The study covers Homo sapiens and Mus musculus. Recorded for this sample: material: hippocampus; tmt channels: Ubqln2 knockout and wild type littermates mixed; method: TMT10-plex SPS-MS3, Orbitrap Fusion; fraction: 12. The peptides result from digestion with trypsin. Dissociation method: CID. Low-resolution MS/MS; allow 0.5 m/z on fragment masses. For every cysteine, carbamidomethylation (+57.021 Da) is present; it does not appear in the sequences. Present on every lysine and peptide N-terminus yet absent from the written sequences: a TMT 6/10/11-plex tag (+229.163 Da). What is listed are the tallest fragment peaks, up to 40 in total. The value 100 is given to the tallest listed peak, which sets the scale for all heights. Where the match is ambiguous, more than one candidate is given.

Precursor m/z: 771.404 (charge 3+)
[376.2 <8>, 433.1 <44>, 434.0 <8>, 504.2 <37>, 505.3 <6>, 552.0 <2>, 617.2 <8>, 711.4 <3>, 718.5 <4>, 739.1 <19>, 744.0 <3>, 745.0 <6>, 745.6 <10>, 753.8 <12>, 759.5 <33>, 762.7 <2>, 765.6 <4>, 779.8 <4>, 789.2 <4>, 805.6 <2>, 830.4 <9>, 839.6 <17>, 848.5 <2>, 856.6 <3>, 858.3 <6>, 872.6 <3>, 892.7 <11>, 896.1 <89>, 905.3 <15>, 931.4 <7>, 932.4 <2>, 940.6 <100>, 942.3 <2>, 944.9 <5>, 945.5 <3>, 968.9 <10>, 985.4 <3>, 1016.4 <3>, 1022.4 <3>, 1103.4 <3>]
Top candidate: SQDNALSASSETSSTLAGK
Estimated confidence: almost certain, 99%
PTMs: only the fixed ones | Formula: C89[13C]8H164N24[15N]2O38 | Calculated monoisotopic mass: 2311.1909 Da | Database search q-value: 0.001 | Measured neutral mass: 2311.190 Da
Peak assignments:
mz,ion
376.2,y1
433.1,y2
434.0,y2 isotope
504.2,y3
505.3,y3 isotope
617.2,y4
718.5,y5
830.4,a6
839.6,b15-H2O^2
848.5,b15^2
858.3,b6
892.7,y7
896.1,b16-H2O^2
905.3,b16^2
931.4,b17-H2O^2
940.6,b17^2
945.5,b7
968.9,b18^2
1016.4,b8
1103.4,b9